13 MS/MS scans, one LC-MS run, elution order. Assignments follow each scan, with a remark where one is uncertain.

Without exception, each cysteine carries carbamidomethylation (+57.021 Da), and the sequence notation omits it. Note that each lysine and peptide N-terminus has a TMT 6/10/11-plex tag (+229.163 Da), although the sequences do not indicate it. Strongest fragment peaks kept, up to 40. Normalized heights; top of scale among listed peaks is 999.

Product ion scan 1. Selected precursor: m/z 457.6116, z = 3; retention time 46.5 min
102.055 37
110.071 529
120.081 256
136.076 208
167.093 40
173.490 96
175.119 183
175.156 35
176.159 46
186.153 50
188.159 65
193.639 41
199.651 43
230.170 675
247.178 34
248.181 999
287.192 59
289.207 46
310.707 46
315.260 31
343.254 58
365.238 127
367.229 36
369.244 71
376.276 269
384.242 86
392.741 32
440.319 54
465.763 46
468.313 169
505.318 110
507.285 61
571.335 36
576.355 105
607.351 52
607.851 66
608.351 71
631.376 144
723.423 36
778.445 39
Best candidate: RVYFAEK
Confidence: secure
Lower-ranked matches: none
Modified residues: only the fixed ones | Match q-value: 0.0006 | Order not shown by the fragments: V2-Y3
Assigned peaks:
  102.055 Imm-E
  120.081 Imm-F
  136.076 Imm-Y
  193.639 b1^2
  230.170 cleaved tag
  376.276 y1
  468.313 b2-NH3
  505.318 y2
  576.355 y3
  631.376 b3-NH3
  723.423 y4
  778.445 b4-NH3

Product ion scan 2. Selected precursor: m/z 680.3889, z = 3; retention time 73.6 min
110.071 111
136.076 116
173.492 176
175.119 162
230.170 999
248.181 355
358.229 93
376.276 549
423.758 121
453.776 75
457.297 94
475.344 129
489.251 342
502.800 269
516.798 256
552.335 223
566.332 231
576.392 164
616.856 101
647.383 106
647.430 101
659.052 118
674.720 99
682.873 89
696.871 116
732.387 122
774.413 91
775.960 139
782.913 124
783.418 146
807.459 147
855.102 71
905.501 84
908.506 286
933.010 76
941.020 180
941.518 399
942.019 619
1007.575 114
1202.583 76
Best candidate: GSDKWVTCATVK
Confidence: secure
Lower-ranked matches: none
Modified residues: only the fixed ones | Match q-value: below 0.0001 | Order not shown by the fragments: G1-D3
Assigned peaks:
  230.170 cleaved tag
  376.276 y1
  423.758 b4^2
  475.344 y2
  489.251 b3
  516.798 b5^2
  566.332 b6^2
  576.392 y3
  616.856 b7^2
  647.430 y4
  674.720 prec-NH3^3
  696.871 b8^2
  732.387 b9^2
  775.960 y9^2
  782.913 b10^2
  783.418 b10^2 isotope
  807.459 y5
  908.506 y6
  1007.575 y7

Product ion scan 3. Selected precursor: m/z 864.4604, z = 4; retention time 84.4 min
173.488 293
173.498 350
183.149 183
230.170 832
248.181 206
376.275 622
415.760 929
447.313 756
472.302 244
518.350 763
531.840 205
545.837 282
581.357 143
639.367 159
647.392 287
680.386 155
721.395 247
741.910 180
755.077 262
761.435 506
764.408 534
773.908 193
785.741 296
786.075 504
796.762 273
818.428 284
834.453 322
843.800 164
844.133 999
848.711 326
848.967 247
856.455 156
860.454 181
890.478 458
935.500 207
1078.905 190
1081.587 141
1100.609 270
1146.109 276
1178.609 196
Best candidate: QKDIFAM[Oxidation]DDKSENEPIENEAAK
Confidence: secure
Lower-ranked matches: none
Modified residues: oxidation on M7 | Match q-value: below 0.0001 | Order not shown by the fragments: Q1-D3, M7-E14, P15-I16
Assigned peaks:
  230.170 cleaved tag
  376.275 y1
  415.760 b3^2
  447.313 y2
  472.302 b4^2
  518.350 y3
  545.837 b5^2
  581.357 b6^2
  647.392 y4
  761.435 y5
  785.741 b14^3
  786.075 b14^3 isotope
  890.478 y6
  1100.609 y8

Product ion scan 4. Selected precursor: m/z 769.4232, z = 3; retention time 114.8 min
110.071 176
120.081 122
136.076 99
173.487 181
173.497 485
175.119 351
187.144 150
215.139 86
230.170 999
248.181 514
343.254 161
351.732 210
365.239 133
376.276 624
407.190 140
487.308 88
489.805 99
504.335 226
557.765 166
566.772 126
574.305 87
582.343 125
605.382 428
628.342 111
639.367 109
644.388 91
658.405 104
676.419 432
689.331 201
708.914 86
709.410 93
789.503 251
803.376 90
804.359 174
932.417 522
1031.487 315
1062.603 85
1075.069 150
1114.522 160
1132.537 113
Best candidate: LVSMDDEGKIHSITFR
Confidence: probable
Lower-ranked matches: none
Modified residues: only the fixed ones | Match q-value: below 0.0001 | Order not shown by the fragments: V2-D6, G8-F15
Assigned peaks:
  110.071 Imm-H
  120.081 Imm-F
  175.119 y1
  230.170 cleaved tag
  343.254 b1
  644.388 y9^2
  708.914 y10^2
  709.410 y10^2 isotope

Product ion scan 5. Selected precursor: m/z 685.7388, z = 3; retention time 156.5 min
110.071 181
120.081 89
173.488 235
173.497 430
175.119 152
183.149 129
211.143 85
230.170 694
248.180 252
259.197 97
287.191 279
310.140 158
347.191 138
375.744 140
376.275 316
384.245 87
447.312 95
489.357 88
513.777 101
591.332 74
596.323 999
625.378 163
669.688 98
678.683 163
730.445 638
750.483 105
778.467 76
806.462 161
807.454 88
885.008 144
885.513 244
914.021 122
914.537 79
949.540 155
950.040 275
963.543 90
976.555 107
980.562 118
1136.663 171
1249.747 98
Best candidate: GPPDPILGVTEAFKR
Confidence: secure
Lower-ranked matches: none
Modified residues: only the fixed ones | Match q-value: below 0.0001 | Order not shown by the fragments: P3-D4, P5-I6, G8-E11, A12-K14
Assigned peaks:
  120.081 Imm-F
  175.119 y1
  183.149 PI-CO internal
  211.143 PI internal
  230.170 cleaved tag
  259.197 a1
  287.191 b1
  310.140 PPD internal
  375.744 y4^2
  384.245 b2
  596.323 b4
  625.378 y9^2
  730.445 y11^2
  750.483 y4
  778.467 a6
  806.462 b6
  885.008 y14^2
  885.513 y14^2 isotope
  963.543 y6-NH3
  1136.663 y8
  1249.747 y9

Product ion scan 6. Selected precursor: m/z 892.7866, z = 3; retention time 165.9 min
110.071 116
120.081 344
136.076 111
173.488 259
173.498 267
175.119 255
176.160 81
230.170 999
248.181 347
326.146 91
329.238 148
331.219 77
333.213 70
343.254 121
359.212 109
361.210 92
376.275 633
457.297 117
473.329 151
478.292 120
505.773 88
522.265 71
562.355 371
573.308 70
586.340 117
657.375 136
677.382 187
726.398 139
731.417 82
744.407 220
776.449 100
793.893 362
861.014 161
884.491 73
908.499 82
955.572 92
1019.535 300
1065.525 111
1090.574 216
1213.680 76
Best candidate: LNEASFQAPPGGNVCEVDWK
Confidence: secure
Lower-ranked matches: none
Modified residues: only the fixed ones | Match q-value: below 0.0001 | Organism: Sus scrofa | Order not shown by the fragments: F6-Q7, P9-V14, C15-E16
Assigned peaks:
  120.081 Imm-F
  230.170 cleaved tag
  326.146 PGGN internal
  343.254 b1
  376.275 y1
  457.297 b2
  522.265 PPGGNV internal
  562.355 y2
  586.340 b3
  657.375 b4
  677.382 y3
  726.398 b5-H2O
  744.407 b5
  776.449 y4
  793.893 y12^2
  1019.535 b7
  1065.525 y6
  1090.574 b8

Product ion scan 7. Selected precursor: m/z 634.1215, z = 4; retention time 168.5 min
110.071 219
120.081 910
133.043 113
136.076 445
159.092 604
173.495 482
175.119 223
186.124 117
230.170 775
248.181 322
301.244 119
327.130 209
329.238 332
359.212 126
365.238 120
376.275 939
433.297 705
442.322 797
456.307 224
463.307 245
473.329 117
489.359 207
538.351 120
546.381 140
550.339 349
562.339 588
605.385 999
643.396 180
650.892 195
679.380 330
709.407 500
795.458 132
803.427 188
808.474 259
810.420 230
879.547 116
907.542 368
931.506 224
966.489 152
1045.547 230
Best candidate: KPLNFQNLPEHLDQLLR
Confidence: uncertain
Lower-ranked matches: none
Assigned peaks:
  110.071 Imm-H
  120.081 Imm-F
  175.119 y1
  230.170 cleaved tag
  456.307 b4^2
  650.892 b7^2
  803.427 y13-NH3^2
Apparently also in the isolation window: VLYPNDNFFEGK [z=3] - y1 376.275, y2 433.297, b2 442.322, y3 562.339, b3 605.385, y4 709.407, b6 931.506, b7 1045.547

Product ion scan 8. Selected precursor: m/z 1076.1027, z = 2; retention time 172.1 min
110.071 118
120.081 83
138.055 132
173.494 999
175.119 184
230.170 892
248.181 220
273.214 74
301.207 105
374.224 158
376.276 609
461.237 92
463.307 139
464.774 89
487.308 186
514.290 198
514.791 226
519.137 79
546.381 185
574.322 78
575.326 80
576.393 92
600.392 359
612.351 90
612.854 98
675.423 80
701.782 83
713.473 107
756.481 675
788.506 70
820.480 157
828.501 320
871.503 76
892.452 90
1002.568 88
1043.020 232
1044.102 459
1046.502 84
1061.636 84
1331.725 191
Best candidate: GSLLIDSSTIDPM[Oxidation]ISK
Confidence: secure
Lower-ranked matches: none
Modified residues: oxidation on M13 | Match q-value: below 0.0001 | Organism: Sus scrofa | Order not shown by the fragments: G1-S2, T9-D11, P12-M13
Assigned peaks:
  230.170 cleaved tag
  374.224 b2
  376.276 y1
  463.307 y2
  487.308 b3
  575.326 y8^2
  576.393 y3
  600.392 b4
  713.473 b5
  756.481 y5-CH4SO
  820.480 y5
  828.501 b6
  871.503 y6-CH4SO
  1002.568 b8
  1044.102 prec-CH4SO^2
  1331.725 b11

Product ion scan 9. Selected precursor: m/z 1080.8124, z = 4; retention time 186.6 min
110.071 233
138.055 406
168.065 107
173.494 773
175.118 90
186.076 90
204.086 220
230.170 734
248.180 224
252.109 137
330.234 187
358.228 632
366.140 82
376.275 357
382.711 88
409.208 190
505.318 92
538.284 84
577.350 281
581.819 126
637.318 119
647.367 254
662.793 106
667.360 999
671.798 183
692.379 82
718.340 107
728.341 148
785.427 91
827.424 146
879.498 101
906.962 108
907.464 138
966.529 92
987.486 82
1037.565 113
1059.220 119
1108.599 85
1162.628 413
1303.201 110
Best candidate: QPPDPPVDVEVHNPTAEAM[Oxidation]TIMWKPPLYDGGSK
Confidence: outside chance
Lower-ranked matches: QPPDPPVDVEVHNPTAEAMTIM[Oxidation]WKPPLYDGGSK, outside chance
Assigned peaks under the best match:
  110.071 Imm-H
  230.170 cleaved tag
  252.109 HN internal
  330.234 a1
  358.228 b1
  376.275 y1
  409.208 DPPV internal
  577.350 y4
  581.819 y9^2
  637.318 PPVDVE internal
  667.360 b4
  692.379 y5
  827.424 b13^2
  1162.628 y9

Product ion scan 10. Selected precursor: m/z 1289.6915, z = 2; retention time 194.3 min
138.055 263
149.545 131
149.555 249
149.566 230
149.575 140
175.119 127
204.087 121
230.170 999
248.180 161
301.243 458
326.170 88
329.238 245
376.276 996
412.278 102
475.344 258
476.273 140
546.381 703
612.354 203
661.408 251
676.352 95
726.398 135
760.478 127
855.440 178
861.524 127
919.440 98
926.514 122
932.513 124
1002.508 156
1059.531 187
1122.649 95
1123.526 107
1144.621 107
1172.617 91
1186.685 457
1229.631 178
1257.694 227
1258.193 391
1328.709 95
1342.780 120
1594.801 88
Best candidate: VM[Oxidation]AENEFGIGVPVETVDAVK
Confidence: secure
Lower-ranked matches: none
Modified residues: oxidation on M2 | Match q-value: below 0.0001 | Order not shown by the fragments: A3-E4, N5-E6, F7-G8, G10-V11, P12-E14
Assigned peaks:
  230.170 cleaved tag
  301.243 a1
  326.170 PVE internal
  329.238 b1
  376.276 y1
  412.278 b2-CH4SO
  475.344 y2
  476.273 b2
  546.381 y3
  612.354 b4-CH4SO
  661.408 y4
  676.352 b4
  726.398 b5-CH4SO
  760.478 y5
  855.440 b6-CH4SO
  861.524 y6
  919.440 b6
  1002.508 b7-CH4SO
  1059.531 b8-CH4SO
  1123.526 b8
  1172.617 b9-CH4SO
  1186.685 y9
  1229.631 b10-CH4SO
  1257.694 prec-CH4SO^2
  1258.193 prec-CH4SO^2 isotope
  1328.709 b11-CH4SO
  1342.780 y11

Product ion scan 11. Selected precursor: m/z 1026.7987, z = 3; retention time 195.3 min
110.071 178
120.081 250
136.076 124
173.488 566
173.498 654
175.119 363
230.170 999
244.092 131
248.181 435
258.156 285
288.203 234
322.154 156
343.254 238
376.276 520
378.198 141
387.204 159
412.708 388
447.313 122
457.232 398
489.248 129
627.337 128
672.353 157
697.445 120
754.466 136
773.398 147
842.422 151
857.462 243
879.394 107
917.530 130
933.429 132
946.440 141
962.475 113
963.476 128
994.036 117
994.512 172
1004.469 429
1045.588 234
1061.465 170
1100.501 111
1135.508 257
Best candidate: EAQNTCAMLTTFNEIDMSNIQDM[Oxidation]R
Confidence: probable
Lower-ranked matches: none
Modified residues: oxidation on M23 | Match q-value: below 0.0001 | Order not shown by the fragments: E1-N4, L9-M17, S18-D22
Assigned peaks:
  120.081 Imm-F
  175.119 y1
  230.170 cleaved tag
  258.156 y2-CH4SO
  322.154 y2
  672.353 b4
  773.398 b5
  879.394 y7
  933.429 b6
  946.440 y8-CH4SO
  1004.469 b7
  1061.465 y9-CH4SO
  1135.508 b8

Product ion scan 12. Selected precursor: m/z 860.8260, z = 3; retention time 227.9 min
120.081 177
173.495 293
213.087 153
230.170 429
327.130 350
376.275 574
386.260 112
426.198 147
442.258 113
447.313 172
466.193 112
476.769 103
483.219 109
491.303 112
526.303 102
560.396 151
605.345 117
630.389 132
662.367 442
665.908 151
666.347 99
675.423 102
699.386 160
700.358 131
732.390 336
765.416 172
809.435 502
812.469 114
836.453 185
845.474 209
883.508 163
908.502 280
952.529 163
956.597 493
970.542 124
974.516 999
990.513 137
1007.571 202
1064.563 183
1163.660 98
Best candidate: GVPESLASVEGAGAGLPALDLAK
Confidence: probable
Lower-ranked matches: none
Modified residues: only the fixed ones | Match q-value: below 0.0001 | Order not shown by the fragments: G1-V2, P3-S5, V9-L16, P17-L19
Assigned peaks:
  230.170 cleaved tag
  376.275 y1
  386.260 b2
  447.313 y2
  560.396 y3
  675.423 y4
  699.386 b5
  812.469 b6
  883.508 b7
  952.529 b8-H2O
  956.597 y7
  970.542 b8
Apparently also in the isolation window: GM[Oxidation]SLNLEPDNVGVVVFGNDK [z=3] - y2 491.303, y3 605.345, y4 662.367, y5 809.435, y6 908.502, b7 990.513, y7 1007.571, y9 1163.660

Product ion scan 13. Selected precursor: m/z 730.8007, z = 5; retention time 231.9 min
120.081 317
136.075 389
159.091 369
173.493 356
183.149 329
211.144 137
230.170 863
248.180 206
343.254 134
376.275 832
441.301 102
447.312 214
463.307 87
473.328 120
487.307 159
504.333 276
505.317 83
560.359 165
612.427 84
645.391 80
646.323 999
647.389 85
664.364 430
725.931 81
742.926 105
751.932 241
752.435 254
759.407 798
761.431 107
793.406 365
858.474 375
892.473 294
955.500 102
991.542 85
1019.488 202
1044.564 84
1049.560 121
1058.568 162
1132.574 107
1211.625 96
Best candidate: ETADLVWTKPLSDGGSPILGYVVECQK
Confidence: secure
Lower-ranked matches: none
Modified residues: only the fixed ones | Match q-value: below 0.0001 | Order not shown by the fragments: E1-D4, W7-K9, P10-S16, P17-L19, G20-Y21
Assigned peaks:
  136.075 Imm-Y
  159.091 Imm-W
  183.149 PL-CO internal
  211.144 PL internal
  230.170 cleaved tag
  376.275 y1
  487.307 y2-NH3
  504.333 y2
  645.391 WTK internal
  646.323 b4
  664.364 y3
  742.926 b9-H2O^2
  751.932 b9^2
  752.435 b9^2 isotope
  759.407 b5
  793.406 y4
  858.474 b6
  892.473 y5
  991.542 y6
  1049.560 b16-H2O^2
  1058.568 b16^2
  1211.625 y8

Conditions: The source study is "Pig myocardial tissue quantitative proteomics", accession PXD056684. The sample was sourced from Sus scrofa domesticus. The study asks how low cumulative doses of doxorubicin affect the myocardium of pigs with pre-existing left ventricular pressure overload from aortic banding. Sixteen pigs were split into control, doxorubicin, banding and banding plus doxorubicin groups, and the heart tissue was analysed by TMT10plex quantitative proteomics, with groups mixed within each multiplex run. Conditions of this sample: strain: Large White; material: myocardial tissue. The digestion used trypsin. These are HCD spectra acquired on Orbitrap Fusion.